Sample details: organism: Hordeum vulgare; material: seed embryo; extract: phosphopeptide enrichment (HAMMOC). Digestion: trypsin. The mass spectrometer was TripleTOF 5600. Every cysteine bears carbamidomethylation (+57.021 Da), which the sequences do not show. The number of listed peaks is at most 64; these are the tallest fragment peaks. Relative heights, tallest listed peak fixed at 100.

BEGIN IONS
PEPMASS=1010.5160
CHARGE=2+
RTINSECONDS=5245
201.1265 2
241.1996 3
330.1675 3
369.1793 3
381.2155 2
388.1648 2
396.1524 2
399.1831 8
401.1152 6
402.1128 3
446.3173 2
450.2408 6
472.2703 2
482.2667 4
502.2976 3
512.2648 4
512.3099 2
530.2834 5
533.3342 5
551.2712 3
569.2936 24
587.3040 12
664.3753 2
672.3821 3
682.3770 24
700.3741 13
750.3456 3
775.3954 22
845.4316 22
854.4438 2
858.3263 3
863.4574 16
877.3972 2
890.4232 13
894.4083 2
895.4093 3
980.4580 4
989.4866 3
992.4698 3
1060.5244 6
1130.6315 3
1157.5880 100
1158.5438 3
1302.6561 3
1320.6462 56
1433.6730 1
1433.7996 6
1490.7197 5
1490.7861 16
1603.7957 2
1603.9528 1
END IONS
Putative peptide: SISELGIYPAVDPLDSTSR, almost certain, 98%
Modifications: none
Error: +0.7 ppm
Matched intensity: 77%
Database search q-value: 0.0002
Annotation:
201.13: b2
330.17: internal ISE
399.18: b4-H2O
512.26: b5-H2O
530.28: b5
569.29: b6-H2O
587.30: b6
682.38: b7-H2O
700.37: b7
775.40: y7
845.43: b8-H2O
863.46: b8
890.42: y8
989.49: y9
1060.52: y10
1130.63: b11
1157.59: y11
1302.66: y12-H2O
1320.65: y12
1490.72: y14